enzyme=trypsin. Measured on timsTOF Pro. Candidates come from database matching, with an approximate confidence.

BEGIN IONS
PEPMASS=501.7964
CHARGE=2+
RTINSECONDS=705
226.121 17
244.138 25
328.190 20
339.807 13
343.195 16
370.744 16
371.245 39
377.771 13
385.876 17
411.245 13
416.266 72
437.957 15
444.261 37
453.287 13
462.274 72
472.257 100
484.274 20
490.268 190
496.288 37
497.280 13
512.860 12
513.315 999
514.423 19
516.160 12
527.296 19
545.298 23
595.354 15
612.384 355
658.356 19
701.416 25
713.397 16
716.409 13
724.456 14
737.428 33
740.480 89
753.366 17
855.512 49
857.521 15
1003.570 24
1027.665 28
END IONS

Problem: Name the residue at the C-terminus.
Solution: Arginine, R.

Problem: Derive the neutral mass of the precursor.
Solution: That works out to 1001.578 Da: (m/z − 1.00728) × 2.

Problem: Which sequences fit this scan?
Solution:
1. FDKVPAVAR: high

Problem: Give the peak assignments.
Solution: 370.74 is y7++ | 416.27 is y4 | 462.27 is a4 | 472.26 is b4-H2O | 490.27 is b4 | 496.29 is y5-NH3 | 513.32 is y5 | 595.35 is y6-NH3 | 612.38 is y6 | 658.36 is b6 | 740.48 is y7 | 855.51 is y8

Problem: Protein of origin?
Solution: Aconitate hydratase, mitochondrial (L915_11022, W2GM17), residues 645 to 653; the same sequence is also encoded elsewhere (other genes: 1).